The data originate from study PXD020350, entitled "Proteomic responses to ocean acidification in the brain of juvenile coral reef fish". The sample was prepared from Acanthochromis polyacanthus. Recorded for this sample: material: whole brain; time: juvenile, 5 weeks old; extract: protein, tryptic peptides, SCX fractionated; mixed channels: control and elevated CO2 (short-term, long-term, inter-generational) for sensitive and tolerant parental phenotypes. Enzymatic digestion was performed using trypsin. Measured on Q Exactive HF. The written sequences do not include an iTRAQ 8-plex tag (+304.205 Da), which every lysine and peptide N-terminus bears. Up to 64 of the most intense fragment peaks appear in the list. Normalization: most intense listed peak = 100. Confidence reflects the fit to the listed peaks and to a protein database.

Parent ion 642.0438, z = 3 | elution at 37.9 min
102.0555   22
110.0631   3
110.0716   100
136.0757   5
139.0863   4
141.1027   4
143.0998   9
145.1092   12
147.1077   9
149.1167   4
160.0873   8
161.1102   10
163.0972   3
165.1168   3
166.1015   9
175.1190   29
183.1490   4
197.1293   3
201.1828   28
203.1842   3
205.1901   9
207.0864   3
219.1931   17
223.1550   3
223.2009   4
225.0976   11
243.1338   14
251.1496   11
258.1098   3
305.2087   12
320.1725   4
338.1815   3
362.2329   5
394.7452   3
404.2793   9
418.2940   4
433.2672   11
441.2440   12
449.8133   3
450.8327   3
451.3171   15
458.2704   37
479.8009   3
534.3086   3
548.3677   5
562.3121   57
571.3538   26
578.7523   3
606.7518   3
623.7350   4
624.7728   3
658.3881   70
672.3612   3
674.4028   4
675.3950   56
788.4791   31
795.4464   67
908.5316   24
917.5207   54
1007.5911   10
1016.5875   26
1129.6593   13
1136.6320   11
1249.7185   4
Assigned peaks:
- y1 +R, 175.1190
- y4 +PSV, 458.2704
- y5 +L, 571.3538
- y6 +S, 658.3881
- y7 +H, 795.4464
- y8 +L, 908.5316
- y9 +V, 1007.5911
- y10 +E, 1136.6320
- y11 +L, 1249.7185
- b1 +G, 362.2329
- b2 +A, 433.2672
- b3 +E, 562.3121
- b4 +I, 675.3950
- b5 +L, 788.4791
- b6 +E, 917.5207
- b7 +V, 1016.5875
- b8 +L, 1129.6593
- y4-NH3, 441.2440
- a3, 534.3086
- HS-H2O internal, 207.0864
- LH-CO internal, 223.1550
- HS internal, 225.0976
- EI internal, 243.1338
- LH internal, 251.1496
- LHS-H2O internal, 320.1725
- LHS internal, 338.1815
- immonium E, 102.0555
- immonium H, 110.0716
- intact tag, 305.2087
Proposed peptides: {"GAEILEVLHSLPSVR": "99%"}
Modifications: only the fixed ones
Elemental formula: C79[13C]7H146N23[15N]O25
Theoretical neutral mass: 1923.1096 Da
Explained intensity: 77%
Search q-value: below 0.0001
Protein's organism: Acanthochromis polyacanthus
Neutral mass: 1923.110 Da
Order not fixed by the main ion series: P12-V14